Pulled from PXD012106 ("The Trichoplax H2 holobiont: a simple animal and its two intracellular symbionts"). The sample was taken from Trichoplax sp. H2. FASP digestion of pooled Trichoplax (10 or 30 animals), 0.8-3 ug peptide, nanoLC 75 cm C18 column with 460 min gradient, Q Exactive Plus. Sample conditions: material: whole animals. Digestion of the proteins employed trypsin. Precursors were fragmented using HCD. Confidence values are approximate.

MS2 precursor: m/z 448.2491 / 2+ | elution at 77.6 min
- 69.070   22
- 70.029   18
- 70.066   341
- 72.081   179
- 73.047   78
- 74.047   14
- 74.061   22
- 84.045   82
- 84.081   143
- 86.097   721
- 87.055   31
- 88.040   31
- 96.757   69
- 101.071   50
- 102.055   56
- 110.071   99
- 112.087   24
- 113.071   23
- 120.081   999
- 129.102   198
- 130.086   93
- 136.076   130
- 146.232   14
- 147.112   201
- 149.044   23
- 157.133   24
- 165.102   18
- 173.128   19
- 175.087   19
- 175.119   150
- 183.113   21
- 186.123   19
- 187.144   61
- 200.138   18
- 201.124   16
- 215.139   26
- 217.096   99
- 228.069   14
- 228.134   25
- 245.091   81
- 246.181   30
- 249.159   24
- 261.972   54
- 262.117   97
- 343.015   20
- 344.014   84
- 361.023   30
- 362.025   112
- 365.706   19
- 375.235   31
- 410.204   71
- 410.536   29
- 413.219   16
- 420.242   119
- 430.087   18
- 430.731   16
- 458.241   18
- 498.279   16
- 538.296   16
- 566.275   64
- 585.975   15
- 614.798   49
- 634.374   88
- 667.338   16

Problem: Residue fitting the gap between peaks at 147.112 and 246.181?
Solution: The observed gap, 99.069, agrees with the residue mass of valine (V), 99.068.

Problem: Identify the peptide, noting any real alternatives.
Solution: FNTISSVK [0.90]

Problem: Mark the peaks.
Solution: 147.112 y_1, 246.181 y_2, 420.242 y_4, 634.374 y_6, 262.117 b_2, 129.102 y_1-H2O, 130.086 y_1-NH3, 365.706 y_7-H2O^2, 245.091 b_2-NH3, 458.241 b_4-H2O, 173.128 int. IS-CO, 183.113 int. IS-H2O, 187.144 int. TI-CO, 201.124 int. IS, 215.139 int. TI, 72.081 imm. V, 74.061 imm. T, 84.081 imm. K-NH3, 86.097 imm. L/I, 87.055 imm. N, 120.081 imm. F

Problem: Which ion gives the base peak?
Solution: The ion at m/z 120.081 is imm. F, corresponding to the immonium ion of phenylalanine.